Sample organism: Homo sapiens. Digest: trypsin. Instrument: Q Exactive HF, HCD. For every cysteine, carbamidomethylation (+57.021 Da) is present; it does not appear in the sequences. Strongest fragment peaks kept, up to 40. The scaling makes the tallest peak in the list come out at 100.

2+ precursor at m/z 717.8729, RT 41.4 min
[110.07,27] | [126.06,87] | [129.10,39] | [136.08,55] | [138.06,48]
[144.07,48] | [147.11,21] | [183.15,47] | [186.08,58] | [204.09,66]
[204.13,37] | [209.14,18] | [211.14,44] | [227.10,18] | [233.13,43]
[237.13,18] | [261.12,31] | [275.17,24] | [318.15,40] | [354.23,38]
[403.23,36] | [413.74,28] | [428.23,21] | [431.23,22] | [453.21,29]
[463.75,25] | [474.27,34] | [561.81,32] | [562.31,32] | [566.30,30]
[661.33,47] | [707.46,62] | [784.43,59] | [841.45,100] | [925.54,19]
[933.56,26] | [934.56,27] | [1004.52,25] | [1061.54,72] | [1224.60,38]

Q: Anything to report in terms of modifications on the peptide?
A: No, none.

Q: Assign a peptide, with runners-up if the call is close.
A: LPYGYGPGGVAGAAGK
Conf.: 99%

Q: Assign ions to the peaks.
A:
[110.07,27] unknown | [126.06,87] unknown | [129.10,39] y1-H2O+ | [136.08,55] imm. Y | [138.06,48] unknown
[144.07,48] unknown | [147.11,21] y1+ | [183.15,47] a2+ | [186.08,58] unknown | [204.09,66] unknown
[204.13,37] y2+ | [209.14,18] unknown | [211.14,44] b2+ | [227.10,18] unknown | [233.13,43] internal PY-CO
[237.13,18] unknown | [261.12,31] internal PY | [275.17,24] y3+ | [318.15,40] internal PYG | [354.23,38] unknown
[403.23,36] y5+ | [413.74,28] unknown | [428.23,21] unknown | [431.23,22] b4+ | [453.21,29] unknown
[463.75,25] unknown | [474.27,34] y6+ | [561.81,32] unknown | [562.31,32] unknown | [566.30,30] unknown
[661.33,47] y15++ | [707.46,62] unknown | [784.43,59] y10+ | [841.45,100] y11+ | [925.54,19] unknown
[933.56,26] unknown | [934.56,27] unknown | [1004.52,25] y12+ | [1061.54,72] y13+ | [1224.60,38] y14+

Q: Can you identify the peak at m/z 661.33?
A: m/z 661.33, ion y15++, the last 15 residues (PYGYGPGGVAGAAGK), charge 2+.

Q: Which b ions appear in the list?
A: b2 and b4.